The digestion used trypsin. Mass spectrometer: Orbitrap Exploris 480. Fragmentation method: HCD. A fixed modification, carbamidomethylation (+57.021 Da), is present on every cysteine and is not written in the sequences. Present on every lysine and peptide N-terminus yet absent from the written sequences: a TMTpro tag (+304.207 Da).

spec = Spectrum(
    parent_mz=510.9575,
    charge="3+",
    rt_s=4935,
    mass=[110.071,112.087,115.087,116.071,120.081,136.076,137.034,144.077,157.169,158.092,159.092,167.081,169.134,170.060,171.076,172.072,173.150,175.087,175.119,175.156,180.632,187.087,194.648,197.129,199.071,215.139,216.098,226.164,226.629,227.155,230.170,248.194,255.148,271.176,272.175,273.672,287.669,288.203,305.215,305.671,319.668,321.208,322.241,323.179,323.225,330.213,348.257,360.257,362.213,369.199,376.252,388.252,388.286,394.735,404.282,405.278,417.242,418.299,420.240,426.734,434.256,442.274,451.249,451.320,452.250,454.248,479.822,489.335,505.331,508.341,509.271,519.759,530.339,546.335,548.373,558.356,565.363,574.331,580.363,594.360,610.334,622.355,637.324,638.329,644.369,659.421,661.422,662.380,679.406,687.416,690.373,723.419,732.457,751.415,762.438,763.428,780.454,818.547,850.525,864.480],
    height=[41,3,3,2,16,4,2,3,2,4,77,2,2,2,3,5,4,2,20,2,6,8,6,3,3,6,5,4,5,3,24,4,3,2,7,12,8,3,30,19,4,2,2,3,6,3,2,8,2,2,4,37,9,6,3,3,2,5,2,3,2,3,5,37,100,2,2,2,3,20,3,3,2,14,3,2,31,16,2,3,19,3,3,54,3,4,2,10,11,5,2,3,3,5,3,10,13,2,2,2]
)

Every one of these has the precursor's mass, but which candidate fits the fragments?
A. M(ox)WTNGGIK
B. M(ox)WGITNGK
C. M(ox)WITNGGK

C, namely M(ox)WITNGGK. Compare the matched b and y ions: 4 for A, 7 for B and 9 for C.

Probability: 0.99
Ions assigned:
451.320	y1
226.164	y1++
508.341	y2
565.363	y3
679.406	y4
780.454	y5
452.250	b1
638.329	b2
751.415	b3
662.380	y4-NH3
762.438	y5-H2O
763.428	y5-NH3
574.331	b2-CH4SO
687.416	b3-CH4SO
610.334	a2
723.419	a3
144.077	internal NG-CO
172.072	internal NG
197.129	internal IT-H2O
215.139	internal IT
216.098	internal TN
159.092	imm(W)
305.215	whole tag